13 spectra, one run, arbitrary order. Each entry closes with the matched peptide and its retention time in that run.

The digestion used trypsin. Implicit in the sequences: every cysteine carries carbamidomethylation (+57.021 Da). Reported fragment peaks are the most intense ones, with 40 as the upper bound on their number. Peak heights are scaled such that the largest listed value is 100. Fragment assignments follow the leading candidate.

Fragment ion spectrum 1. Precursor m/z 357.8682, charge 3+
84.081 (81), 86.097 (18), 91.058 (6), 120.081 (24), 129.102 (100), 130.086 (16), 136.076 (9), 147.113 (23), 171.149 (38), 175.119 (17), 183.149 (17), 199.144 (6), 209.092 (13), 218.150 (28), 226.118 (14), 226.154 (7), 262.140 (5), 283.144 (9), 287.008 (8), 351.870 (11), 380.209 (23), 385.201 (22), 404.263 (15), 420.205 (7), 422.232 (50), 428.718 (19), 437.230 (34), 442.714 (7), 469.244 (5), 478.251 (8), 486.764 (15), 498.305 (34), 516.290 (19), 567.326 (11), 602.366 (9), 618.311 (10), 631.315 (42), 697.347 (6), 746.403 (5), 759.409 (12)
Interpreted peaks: 175.12 y1, 516.29 y4, 631.32 y5, 759.41 y6, 380.21 y6++, 437.23 y7++, 486.76 y8++, 199.14 b2, 428.72 y7-NH3++, 478.25 y8-NH3++, 171.15 a2, 84.08 Imm-K-NH3, 86.10 Imm-L/I
Call: VVNKDNNLR
Probability: 0.99
Also possible: none
Recorded at 8.9 min

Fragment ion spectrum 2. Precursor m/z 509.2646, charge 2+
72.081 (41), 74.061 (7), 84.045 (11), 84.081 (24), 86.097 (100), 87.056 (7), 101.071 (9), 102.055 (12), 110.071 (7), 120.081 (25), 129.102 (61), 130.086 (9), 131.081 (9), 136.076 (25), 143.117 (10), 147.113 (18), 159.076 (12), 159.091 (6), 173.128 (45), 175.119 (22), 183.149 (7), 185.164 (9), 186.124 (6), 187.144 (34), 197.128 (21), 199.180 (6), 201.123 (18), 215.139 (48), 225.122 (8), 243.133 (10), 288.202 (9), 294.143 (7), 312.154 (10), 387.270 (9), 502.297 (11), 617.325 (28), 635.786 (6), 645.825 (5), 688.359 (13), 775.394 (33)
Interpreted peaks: 175.12 y1, 288.20 y2, 387.27 y3, 502.30 y4, 617.33 y5, 688.36 y6, 775.39 y7, 243.13 b2, 225.12 b2-H2O, 312.15 b3-H2O, 102.06 a1, 215.14 a2, 131.08 int(SA-CO), 159.08 int(SA), 173.13 int(LS-CO), 201.12 int(LS), 72.08 Imm-V, 84.05 Imm-E-H2O, 86.10 Imm-L/I
Call: ELSADDVLR
Probability: 0.99
Also possible: none
Recorded at 65.3 min

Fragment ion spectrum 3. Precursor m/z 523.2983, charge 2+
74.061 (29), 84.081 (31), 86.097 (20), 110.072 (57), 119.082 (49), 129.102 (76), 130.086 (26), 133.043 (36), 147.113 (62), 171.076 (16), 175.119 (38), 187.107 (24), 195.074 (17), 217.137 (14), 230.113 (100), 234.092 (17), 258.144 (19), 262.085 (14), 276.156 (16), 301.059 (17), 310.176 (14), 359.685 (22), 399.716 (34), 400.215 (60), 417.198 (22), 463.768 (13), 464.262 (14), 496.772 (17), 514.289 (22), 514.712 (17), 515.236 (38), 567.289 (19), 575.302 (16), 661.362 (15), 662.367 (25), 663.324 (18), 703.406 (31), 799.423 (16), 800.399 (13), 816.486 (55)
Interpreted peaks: 147.11 y1, 276.16 y2, 575.30 y5, 703.41 y6, 816.49 y7, 230.11 b2, 129.10 y1-H2O, 130.09 y1-NH3, 258.14 y2-H2O, 463.77 y8-H2O++, 464.26 y8-NH3++, 74.06 a1, 514.29 prec-H2O++, 84.08 Imm-K-NH3, 86.10 Imm-L/I
Call: TQIKEAVEK
Probability: 0.99
Also possible: none
Recorded at 14.0 min

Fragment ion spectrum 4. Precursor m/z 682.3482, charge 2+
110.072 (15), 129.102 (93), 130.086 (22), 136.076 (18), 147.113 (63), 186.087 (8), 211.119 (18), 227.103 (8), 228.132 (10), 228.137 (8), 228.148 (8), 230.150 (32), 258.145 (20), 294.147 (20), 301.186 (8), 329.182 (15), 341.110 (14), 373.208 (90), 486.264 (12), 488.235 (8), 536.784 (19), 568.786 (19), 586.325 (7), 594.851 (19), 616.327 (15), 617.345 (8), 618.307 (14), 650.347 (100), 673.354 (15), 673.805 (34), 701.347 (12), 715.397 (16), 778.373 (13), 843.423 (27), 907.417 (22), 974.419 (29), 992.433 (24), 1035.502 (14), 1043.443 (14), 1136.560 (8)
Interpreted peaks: 147.11 y1, 294.15 y2, 778.37 y7, 907.42 y8, 1035.50 y9, 1136.56 y10, 568.79 y10++, 618.31 y11++, 228.13 b3, 329.18 b4, 586.33 b6, 701.35 b7, 129.10 y1-H2O, 130.09 y1-NH3, 230.15 y2-CH4SO, 486.26 y5-CH4SO, 843.42 y8-CH4SO, 536.78 y10-CH4SO++, 301.19 a4, 673.35 a7, 650.35 prec-CH4SO++, 258.15 int(GVT)
Call: AGVTKEDINAAM(ox)K
Probability: 0.99
Also possible: none
Looks chimeric with: EGGDYQVKDPEK [z=2] - 373.21 y3, 488.24 y4, 616.33 y5, 715.40 y6, 992.43 b9
Recorded at 22.3 min

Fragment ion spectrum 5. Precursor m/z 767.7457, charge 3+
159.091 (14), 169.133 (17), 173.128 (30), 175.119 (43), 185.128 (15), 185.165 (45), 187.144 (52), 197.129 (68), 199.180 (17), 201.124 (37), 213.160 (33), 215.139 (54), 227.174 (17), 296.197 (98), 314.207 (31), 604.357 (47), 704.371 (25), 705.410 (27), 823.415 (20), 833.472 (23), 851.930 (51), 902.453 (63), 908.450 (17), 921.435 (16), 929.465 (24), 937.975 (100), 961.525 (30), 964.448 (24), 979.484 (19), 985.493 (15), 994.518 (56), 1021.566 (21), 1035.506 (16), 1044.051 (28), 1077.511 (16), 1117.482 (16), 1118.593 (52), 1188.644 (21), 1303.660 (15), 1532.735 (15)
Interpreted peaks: 175.12 y1, 604.36 y5, 705.41 y6, 833.47 y7, 961.53 y8, 1188.64 y10, 1303.66 y11, 1532.74 y13, 823.42 y14++, 851.93 y15++, 902.45 y16++, 937.98 y17++, 994.52 y18++, 1044.05 y19++, 215.14 b2, 314.21 b3, 929.47 y17-NH3++, 985.49 y18-H2O++, 197.13 b2-H2O, 296.20 b3-H2O, 187.14 a2, 173.13 int(TV-CO), 185.13 int(IA), 185.17 int(VI-CO), 201.12 int(TV), 213.16 int(VI)
Call: ITVIATGLNDDNLQQTPFGKR
Probability: 0.99
Also possible: none
Recorded at 90.3 min

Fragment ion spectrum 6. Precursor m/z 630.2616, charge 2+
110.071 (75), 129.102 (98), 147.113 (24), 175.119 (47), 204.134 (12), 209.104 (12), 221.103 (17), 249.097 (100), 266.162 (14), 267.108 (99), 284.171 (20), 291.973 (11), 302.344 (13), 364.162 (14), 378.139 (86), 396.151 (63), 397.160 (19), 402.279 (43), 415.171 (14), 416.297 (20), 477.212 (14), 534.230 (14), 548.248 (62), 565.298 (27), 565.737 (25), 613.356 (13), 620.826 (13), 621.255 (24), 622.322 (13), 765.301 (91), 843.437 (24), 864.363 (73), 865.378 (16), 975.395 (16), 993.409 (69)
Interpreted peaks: 147.11 y1, 204.13 y2, 364.16 y3, 548.25 y5, 765.30 y7, 864.36 y8, 993.41 y9, 565.74 y10++, 267.11 b2, 396.15 b3, 129.10 y1-H2O, 975.40 y9-H2O, 249.10 b2-H2O, 378.14 b3-H2O, 477.21 b4-H2O, 534.23 b5-H2O, 621.26 prec-H2O++, 110.07 Imm-H
Call: EHEVGCPSCGK
Probability: 0.99
Also possible: none
Recorded at 9.6 min

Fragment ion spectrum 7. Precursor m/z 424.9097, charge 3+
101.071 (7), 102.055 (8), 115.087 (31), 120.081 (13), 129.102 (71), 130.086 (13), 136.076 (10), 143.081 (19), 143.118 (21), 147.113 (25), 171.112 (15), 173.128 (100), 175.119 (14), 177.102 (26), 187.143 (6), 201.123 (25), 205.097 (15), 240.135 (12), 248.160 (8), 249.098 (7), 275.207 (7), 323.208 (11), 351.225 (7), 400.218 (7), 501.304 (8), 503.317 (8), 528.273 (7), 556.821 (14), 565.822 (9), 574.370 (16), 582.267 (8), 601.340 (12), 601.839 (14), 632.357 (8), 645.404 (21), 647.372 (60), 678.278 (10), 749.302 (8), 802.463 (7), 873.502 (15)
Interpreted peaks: 147.11 y1, 275.21 y2, 503.32 y4, 632.36 y5, 802.46 y7, 873.50 y8, 501.30 y9++, 565.82 y10++, 601.34 y11++, 143.08 b2, 400.22 b4, 528.27 b6, 129.10 y1-H2O, 130.09 y1-NH3, 556.82 y10-H2O++, 115.09 a2, 102.06 Imm-E, 601.84 y11++ isotope
Call: AAEKAGLEDLKK
Probability: 0.99
Also possible: none
Recorded at 20.2 min

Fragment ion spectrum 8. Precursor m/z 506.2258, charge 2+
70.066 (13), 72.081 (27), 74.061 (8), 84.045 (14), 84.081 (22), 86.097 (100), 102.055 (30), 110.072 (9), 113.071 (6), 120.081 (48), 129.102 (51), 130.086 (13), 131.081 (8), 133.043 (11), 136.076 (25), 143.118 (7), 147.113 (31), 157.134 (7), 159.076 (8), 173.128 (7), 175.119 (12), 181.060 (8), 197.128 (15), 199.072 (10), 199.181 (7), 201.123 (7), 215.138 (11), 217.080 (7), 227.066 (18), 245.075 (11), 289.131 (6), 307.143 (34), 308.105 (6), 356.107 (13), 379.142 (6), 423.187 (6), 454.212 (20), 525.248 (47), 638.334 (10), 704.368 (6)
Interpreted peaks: 147.11 y1, 307.14 y2, 454.21 y3, 525.25 y4, 638.33 y5, 245.08 b2, 129.10 y1-H2O, 130.09 y1-NH3, 289.13 y2-H2O, 227.07 b2-H2O, 356.11 b3-H2O, 102.06 a1, 217.08 a2, 308.11 int(FC), 379.14 int(AFC), 84.05 Imm-E-H2O, 84.08 Imm-K-NH3, 86.10 Imm-L/I, 120.08 Imm-F, 133.04 Imm-C(cam)
Call: EDEIAFCK
Probability: 0.99
Also possible: none
Recorded at 49.4 min

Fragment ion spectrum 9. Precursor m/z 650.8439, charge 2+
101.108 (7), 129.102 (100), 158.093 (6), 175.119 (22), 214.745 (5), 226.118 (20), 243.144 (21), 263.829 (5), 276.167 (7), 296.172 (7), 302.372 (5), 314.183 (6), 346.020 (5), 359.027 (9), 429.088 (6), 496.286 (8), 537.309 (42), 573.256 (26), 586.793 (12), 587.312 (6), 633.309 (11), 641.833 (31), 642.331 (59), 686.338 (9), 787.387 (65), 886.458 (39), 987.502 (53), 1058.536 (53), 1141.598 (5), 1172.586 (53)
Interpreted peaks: 175.12 y1, 276.17 y2, 573.26 y4, 686.34 y5, 787.39 y6, 886.46 y7, 987.50 y8, 1058.54 y9, 1172.59 y10, 586.79 y10++, 243.14 b2, 314.18 b3, 158.09 y1-NH3, 226.12 b2-NH3, 296.17 b3-H2O, 496.29 b5-H2O, 101.11 a1, 641.83 prec-H2O++, 642.33 prec-NH3++
Call: KNATVTICHTR
Probability: 0.99
Also possible: none
Recorded at 12.1 min

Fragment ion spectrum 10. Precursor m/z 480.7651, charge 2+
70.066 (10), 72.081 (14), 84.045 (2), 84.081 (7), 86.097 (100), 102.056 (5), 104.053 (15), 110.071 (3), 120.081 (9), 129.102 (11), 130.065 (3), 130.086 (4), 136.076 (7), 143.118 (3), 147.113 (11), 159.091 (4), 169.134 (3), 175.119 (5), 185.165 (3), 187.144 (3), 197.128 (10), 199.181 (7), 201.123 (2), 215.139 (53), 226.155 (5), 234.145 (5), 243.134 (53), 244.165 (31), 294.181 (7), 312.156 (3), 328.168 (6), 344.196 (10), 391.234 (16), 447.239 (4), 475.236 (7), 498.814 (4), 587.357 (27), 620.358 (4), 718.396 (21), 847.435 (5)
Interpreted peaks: 147.11 y1, 244.17 y2, 391.23 y3, 587.36 y5, 294.18 y5++, 718.40 y6, 847.44 y7, 243.13 b2, 129.10 y1-H2O, 130.09 y1-NH3, 226.16 y2-H2O, 215.14 a2, 169.13 int(PV-CO), 197.13 int(PV), 328.17 int(MPV), 344.20 int(PVF), 475.24 int(MPVF), 70.07 Imm-P, 72.08 Imm-V, 84.05 Imm-E-H2O, 84.08 Imm-K-NH3, 86.10 Imm-L/I, 102.06 Imm-E, 104.05 Imm-M, 120.08 Imm-F
Call: LEMPVFPK
Probability: 0.99
Also possible: none
Recorded at 85.3 min

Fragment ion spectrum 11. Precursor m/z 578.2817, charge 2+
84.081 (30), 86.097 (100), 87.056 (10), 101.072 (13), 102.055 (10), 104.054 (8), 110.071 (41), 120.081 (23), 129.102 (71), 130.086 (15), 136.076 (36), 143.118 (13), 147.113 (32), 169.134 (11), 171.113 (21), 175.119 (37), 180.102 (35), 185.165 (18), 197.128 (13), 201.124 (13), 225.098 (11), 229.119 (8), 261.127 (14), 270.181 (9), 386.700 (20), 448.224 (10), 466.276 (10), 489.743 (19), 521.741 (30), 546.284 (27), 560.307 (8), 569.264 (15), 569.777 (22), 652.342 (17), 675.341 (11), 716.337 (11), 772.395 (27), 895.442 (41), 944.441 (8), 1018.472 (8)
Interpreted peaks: 175.12 y1, 466.28 y3, 652.34 y5, 895.44 y7, 448.22 y7++, 521.74 y8++, 261.13 b2, 489.74 y8-CH4SO++, 197.13 b2-CH4SO, 546.28 prec-CH4SO++, 569.78 prec-NH3++, 84.08 Imm-K-NH3, 86.10 Imm-L/I, 104.05 Imm-M, 136.08 Imm-Y
Call: IM(ox)GWADKYR
Probability: 0.90
Also possible: none
Recorded at 39.2 min

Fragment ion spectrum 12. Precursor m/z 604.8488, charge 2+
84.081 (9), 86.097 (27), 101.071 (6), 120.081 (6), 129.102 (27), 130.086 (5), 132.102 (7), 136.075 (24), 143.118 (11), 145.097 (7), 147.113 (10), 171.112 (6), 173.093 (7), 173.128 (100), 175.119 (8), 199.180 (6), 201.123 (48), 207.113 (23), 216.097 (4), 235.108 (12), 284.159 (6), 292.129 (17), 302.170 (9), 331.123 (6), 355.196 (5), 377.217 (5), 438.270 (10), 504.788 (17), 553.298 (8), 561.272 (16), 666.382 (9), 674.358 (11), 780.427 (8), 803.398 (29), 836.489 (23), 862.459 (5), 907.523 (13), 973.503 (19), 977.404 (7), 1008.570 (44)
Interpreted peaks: 147.11 y1, 438.27 y3, 553.30 y4, 666.38 y5, 836.49 y7, 907.52 y8, 1008.57 y9, 504.79 y9++, 201.12 b2, 302.17 b3, 129.10 y1-H2O, 130.09 y1-NH3, 284.16 b3-H2O, 355.20 b4-H2O, 173.13 a2, 143.12 int(GL-CO), 145.10 int(TA-CO), 171.11 int(GL), 173.09 int(TA), 84.08 Imm-K-NH3, 86.10 Imm-L/I, 136.08 Imm-Y
Call: TVTAGLLDKYK
Probability: 0.99
Also possible: none
Recorded at 53.7 min

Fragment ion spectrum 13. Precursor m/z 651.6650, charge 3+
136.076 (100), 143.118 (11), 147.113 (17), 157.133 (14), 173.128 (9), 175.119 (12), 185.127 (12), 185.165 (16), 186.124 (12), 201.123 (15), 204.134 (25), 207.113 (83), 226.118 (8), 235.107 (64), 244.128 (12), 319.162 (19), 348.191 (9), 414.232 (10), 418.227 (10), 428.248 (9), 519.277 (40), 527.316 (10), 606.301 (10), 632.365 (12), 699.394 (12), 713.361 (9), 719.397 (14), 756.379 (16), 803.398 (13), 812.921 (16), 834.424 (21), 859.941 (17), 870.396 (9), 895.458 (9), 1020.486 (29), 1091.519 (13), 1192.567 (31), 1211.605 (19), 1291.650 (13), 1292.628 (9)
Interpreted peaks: 147.11 y1, 204.13 y2, 319.16 y3, 418.23 y4, 519.28 y5, 632.37 y6, 719.40 y7, 834.42 y8, 1020.49 y10, 1091.52 y11, 1192.57 y12, 1291.65 y13, 803.40 y16++, 859.94 y17++, 895.46 y18++, 235.11 b2, 348.19 b3, 186.12 y2-H2O, 207.11 a2, 157.13 int(AL-CO), 173.13 int(VT-CO), 185.13 int(AL), 201.12 int(VT), 244.13 int(DK), 414.23 int(ADKV), 428.25 int(LADK), 136.08 Imm-Y
Call: YALADKVTAGEDSITVDGK
Probability: 0.99
Also possible: none
Recorded at 70.4 min